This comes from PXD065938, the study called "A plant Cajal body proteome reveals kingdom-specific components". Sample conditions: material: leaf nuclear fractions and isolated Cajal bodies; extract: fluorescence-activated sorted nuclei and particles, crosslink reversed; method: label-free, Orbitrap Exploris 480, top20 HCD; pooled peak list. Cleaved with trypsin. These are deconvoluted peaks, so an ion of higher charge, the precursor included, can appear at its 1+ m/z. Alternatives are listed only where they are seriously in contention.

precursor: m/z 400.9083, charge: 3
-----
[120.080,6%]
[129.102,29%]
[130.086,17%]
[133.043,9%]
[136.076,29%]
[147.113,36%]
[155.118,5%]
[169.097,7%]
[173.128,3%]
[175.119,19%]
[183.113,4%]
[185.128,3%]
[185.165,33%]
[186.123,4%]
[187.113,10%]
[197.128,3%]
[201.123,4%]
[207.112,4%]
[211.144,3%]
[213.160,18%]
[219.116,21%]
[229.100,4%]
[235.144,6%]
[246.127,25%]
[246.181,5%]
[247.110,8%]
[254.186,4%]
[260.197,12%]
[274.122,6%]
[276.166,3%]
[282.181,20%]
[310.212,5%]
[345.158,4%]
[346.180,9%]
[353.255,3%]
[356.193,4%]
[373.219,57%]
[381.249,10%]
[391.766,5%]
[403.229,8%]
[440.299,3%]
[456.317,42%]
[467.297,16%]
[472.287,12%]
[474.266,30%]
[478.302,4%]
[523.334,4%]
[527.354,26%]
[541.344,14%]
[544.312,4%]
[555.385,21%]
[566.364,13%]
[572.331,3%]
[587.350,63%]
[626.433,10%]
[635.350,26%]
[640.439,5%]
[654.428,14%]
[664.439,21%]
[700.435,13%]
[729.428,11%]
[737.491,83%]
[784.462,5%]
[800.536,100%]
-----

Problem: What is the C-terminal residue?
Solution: R = arginine.

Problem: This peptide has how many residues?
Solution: 11 residues in total.

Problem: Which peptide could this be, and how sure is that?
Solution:
- GKPAIVYVPTR (prob. 99%)

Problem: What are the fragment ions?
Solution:
175.119	y1
276.166	y2
373.219	y3
187.113	y3++
472.287	y4
635.350	y5
186.123	b2
467.297	b5
566.364	b6
729.428	b7
356.193	y3-NH3
169.097	b2-NH3
282.181	internal PAI
381.249	internal PAIV
544.312	internal PAIVY
136.076	imm. Y